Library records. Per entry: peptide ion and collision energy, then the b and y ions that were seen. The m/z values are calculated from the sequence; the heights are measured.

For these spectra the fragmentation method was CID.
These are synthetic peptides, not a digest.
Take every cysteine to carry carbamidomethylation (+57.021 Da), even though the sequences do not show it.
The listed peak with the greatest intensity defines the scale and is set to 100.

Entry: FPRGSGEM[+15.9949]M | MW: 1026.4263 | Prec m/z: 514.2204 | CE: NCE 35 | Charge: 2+
#m/z	Intensität (%)	Zuordnung
150.058	3	y_1
245.128	2	b_2
297.094	19	y_2
366.177	18	b_7²⁺
392.160	3	y_7²⁺
401.230	7	b_3
426.136	16	y_3
439.695	100	b_8²⁺
440.686	42	y_8²⁺
458.251	4	b_4
545.283	7	b_5
570.190	4	y_5
602.305	4	b_6
627.211	4	y_6
731.347	42	b_7
783.312	6	y_7
878.383	20	b_8
880.365	5	y_8
$$$$

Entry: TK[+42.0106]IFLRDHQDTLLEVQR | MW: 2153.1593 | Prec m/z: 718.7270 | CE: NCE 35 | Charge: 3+
#m/z	Intensität (%)	Zuordnung
266.660	3	b_4²⁺
272.160	16	b_2
303.178	3	y_2
322.690	2	y_5²⁺
323.202	1	b_5²⁺
379.232	2	y_6²⁺
385.245	21	b_3
401.253	4	b_6²⁺
402.246	18	y_3
487.269	4	y_8²⁺
527.296	11	b_8²⁺
531.289	35	y_4
532.313	7	b_4
551.299	3	y_9²⁺
591.325	48	b_9²⁺
619.828	27	y_10²⁺
644.373	66	y_5
645.397	21	b_5
648.838	62	b_10²⁺
677.341	16	y_11²⁺
699.362	23	b_11²⁺
755.392	41	y_12²⁺
757.457	25	y_6
801.498	3	b_6
812.446	40	b_13²⁺
858.504	47	y_7
876.968	42	b_14²⁺
885.468	85	y_14²⁺
916.525	29	b_7
926.502	15	b_15²⁺
942.010	100	y_15²⁺
973.531	53	y_8
990.531	15	b_16²⁺
1027.063	2	y_16²⁺
1053.584	26	b_8
1101.590	16	y_9
1181.643	1	b_9
1238.649	5	y_10
1397.717	1	b_11
$$$$

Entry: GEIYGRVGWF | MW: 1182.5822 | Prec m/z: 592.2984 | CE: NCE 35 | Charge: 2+
#m/z	Intensität (%)	Zuordnung
187.071	5	b_2
300.155	17	b_3
352.166	8	y_2
409.187	3	y_3
416.719	2	b_8²⁺
442.724	13	y_7²⁺
463.219	20	b_4
499.266	78	y_8²⁺
508.255	14	y_4
509.759	100	b_9²⁺
520.240	6	b_5
563.788	4	y_9²⁺
664.357	4	y_5
676.341	18	b_6
721.378	39	y_6
775.410	17	b_7
832.431	17	b_8
884.441	60	y_7
997.525	5	y_8
1018.510	25	b_9
$$$$

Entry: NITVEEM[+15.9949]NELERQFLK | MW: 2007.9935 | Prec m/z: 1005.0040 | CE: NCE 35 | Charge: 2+
#m/z	Intensität (%)	Zuordnung
691.425	100	y_5
801.875	50	b_13²⁺
820.468	50	y_6
875.409	50	b_14²⁺
891.441	100	y_14²⁺
931.951	25	b_15²⁺
933.552	50	y_7
1176.637	50	y_9
1323.673	25	y_10
1452.715	50	y_11
1474.684	25	b_12
1581.758	50	y_12
1602.743	25	b_13
1749.811	50	b_14
1862.895	25	b_15
$$$$

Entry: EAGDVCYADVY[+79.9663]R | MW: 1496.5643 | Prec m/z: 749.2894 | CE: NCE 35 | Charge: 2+
#m/z	Intensität (%)	Zuordnung
373.135	8	b_4
418.149	38	y_2
472.204	22	b_5
513.691	12	y_7²⁺
517.217	27	y_3
563.225	15	y_8²⁺
620.739	12	y_9²⁺
632.234	66	b_6
649.250	28	y_10²⁺
684.768	13	y_11²⁺
703.281	90	y_5
795.298	10	b_7
866.335	81	b_8
981.362	11	b_9
1026.375	100	y_7
1080.430	8	b_10
1125.443	21	y_8
1240.470	3	y_9
1297.492	6	y_10
1323.460	8	b_11
1368.529	4	y_11
$$$$

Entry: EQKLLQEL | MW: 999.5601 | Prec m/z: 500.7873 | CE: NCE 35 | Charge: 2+
#m/z	Intensität (%)	Zuordnung
258.108	17	b_2
261.145	53	y_2
370.719	3	b_6²⁺
372.237	24	y_6²⁺
386.203	4	b_3
389.203	100	y_3
435.240	22	b_7²⁺
436.266	4	y_7²⁺
612.372	10	b_5
615.371	17	y_5
740.430	12	b_6
743.466	32	y_6
869.473	6	b_7
$$$$

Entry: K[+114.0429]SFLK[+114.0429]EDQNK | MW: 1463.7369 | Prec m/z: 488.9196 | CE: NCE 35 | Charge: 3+
#m/z	Intensität (%)	Zuordnung
147.113	2	y_1
261.156	7	y_2
317.146	1	y_5²⁺
330.177	6	b_2
389.214	15	y_3
416.737	47	b_5²⁺
438.215	43	y_6²⁺
477.246	80	b_3
481.259	11	b_6²⁺
494.757	3	y_7²⁺
504.241	25	y_4
538.772	13	b_7²⁺
568.291	10	y_8²⁺
590.330	30	b_4
602.801	17	b_8²⁺
611.807	100	y_9²⁺
633.284	56	y_5
659.823	16	b_9²⁺
832.468	2	b_5
875.422	3	y_6
$$$$

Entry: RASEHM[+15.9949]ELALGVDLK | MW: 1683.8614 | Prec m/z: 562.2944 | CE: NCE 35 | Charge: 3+
#m/z	Intensität (%)	Zuordnung
260.197	37	y_2
291.143	16	b_5²⁺
364.661	21	b_6²⁺
429.182	58	b_7²⁺
444.220	11	b_4
474.292	5	y_4
485.724	63	b_8²⁺
521.243	58	b_9²⁺
531.314	42	y_5
552.802	26	y_10²⁺
577.785	21	b_10²⁺
581.279	37	b_5
606.296	26	b_11²⁺
644.398	26	y_6
655.830	21	b_12²⁺
713.343	100	b_13²⁺
715.435	42	y_7
728.314	5	b_6
769.885	11	b_14²⁺
828.519	16	y_8
957.562	11	y_9
1041.478	5	b_9
$$$$

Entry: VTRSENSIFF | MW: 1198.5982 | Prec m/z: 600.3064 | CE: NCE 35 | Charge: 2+
#m/z	Intensität (%)	Zuordnung
313.155	67	y_2
357.224	2	b_3
426.239	2	y_3
444.257	5	b_4
500.248	4	y_8²⁺
513.271	2	y_4
517.767	45	b_9²⁺
573.299	2	b_5
687.342	4	b_6
774.374	4	b_7
843.388	2	y_7
887.458	100	b_8
1034.526	11	b_9
$$$$

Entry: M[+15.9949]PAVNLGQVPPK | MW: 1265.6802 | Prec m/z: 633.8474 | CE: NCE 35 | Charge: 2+
#m/z	Intensität (%)	Zuordnung
244.166	6	y_2
245.095	9	b_2
316.133	6	b_3
341.218	47	y_3
415.201	9	b_4
440.287	7	y_4
476.285	1	y_9²⁺
511.803	4	y_10²⁺
529.244	5	b_5
560.330	3	y_11²⁺
568.345	3	y_5
625.367	100	y_6
642.328	2	b_6
699.349	1	b_7
738.451	8	y_7
827.408	3	b_8
852.494	27	y_8
926.476	24	b_9
951.562	17	y_9
1022.599	11	y_10
1023.529	6	b_10
1119.652	3	y_11
1120.582	3	b_11
$$$$

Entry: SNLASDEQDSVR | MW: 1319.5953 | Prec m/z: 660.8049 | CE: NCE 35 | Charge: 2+
#m/z	Intensität (%)	Zuordnung
202.082	11	b_2
274.187	3	y_2
315.166	27	b_3
361.219	8	y_3
386.203	28	b_4
468.207	4	y_8²⁺
473.235	7	b_5
476.246	15	y_4
503.725	3	y_9²⁺
560.267	23	y_10²⁺
588.262	5	b_6
604.305	15	y_5
617.289	4	y_11²⁺
717.305	4	b_7
733.348	17	y_6
845.364	4	b_8
848.374	35	y_7
935.406	100	y_8
960.391	5	b_9
1006.444	59	y_9
1047.422	1	b_10
1119.528	11	y_10
1146.491	4	b_11
$$$$

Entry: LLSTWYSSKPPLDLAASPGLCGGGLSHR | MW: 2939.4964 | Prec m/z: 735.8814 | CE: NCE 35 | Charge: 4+
#m/z	Intensität (%)	Zuordnung
227.175	2	b_2
399.210	1	y_3
423.544	1	y_13³⁺
555.777	9	y_11²⁺
599.293	6	y_12²⁺
601.334	5	b_5
626.337	26	y_6
634.812	7	y_13²⁺
668.355	11	y_20³⁺
670.330	17	y_14²⁺
683.358	3	y_7
687.377	1	b_12²⁺
697.365	12	y_21³⁺
726.376	11	y_22³⁺
726.872	57	y_15²⁺
764.398	2	b_6
780.730	100	y_23³⁺
784.386	4	y_16²⁺
801.432	2	b_14²⁺
836.951	4	b_15²⁺
840.928	1	y_17²⁺
843.389	34	y_8
851.430	1	b_7
872.469	1	b_16²⁺
876.439	15	y_25³⁺
889.454	7	y_18²⁺
905.450	54	y_26³⁺
915.985	2	b_17²⁺
938.462	12	b_8
943.145	4	y_27³⁺
1066.557	3	b_9
1110.547	2	y_11
$$$$

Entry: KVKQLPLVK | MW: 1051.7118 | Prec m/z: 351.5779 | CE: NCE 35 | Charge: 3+
#m/z	Intensität (%)	Zuordnung
147.113	10	y_1
228.171	52	b_2
246.181	6	y_2
285.205	39	y_5²⁺
299.208	35	b_5²⁺
359.265	6	y_3
413.281	6	y_7²⁺
453.810	23	b_8²⁺
456.318	100	y_4
462.816	39	y_8²⁺
569.402	6	y_5
597.408	6	b_5
$$$$

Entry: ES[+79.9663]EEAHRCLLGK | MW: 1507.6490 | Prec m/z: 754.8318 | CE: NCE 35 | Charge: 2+
#m/z	Intensität (%)	Zuordnung
477.769	1	y_8²⁺
542.290	2	y_9²⁺
590.333	1	y_5
606.811	5	y_10²⁺
681.779	2	b_11²⁺
690.310	3	y_11²⁺
746.434	100	y_6
$$$$